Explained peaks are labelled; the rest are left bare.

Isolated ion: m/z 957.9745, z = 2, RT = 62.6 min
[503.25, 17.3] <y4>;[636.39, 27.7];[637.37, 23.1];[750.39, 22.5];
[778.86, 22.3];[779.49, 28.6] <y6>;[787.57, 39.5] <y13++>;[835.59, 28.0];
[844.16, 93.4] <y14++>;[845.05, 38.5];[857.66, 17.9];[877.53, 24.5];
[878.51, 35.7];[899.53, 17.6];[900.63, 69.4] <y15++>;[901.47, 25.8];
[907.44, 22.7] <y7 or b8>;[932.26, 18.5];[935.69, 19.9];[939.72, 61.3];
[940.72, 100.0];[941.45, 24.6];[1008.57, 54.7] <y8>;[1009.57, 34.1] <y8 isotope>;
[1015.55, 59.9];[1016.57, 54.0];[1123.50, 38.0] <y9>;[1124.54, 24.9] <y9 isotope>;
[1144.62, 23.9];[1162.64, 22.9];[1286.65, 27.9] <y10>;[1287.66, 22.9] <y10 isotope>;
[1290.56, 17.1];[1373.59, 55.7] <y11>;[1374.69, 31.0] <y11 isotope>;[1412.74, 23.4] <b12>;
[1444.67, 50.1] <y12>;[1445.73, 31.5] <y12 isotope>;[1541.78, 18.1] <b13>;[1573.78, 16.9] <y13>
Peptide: N(deam)ILEASYDTKFEEINK
Reliability: 0.85
Not ruled out: NILEASYDTKFEEINK selected as M+1 - 0.10
Mods: deamidation on N1
Molecular formula: C85H131N19O31
Calculated monoisotopic mass: 1913.9258 Da
Precursor error: +4.5 ppm
Cleavages seen: 11 of 15
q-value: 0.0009
Residues the ladder does not order: T9-K10, F11-E12, I14-K16

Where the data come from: The enzyme used for digestion was trypsin. The instrument was LTQ Orbitrap Velos, and the fragmentation method was CID. Low-resolution MS/MS; allow 0.5 m/z on fragment masses.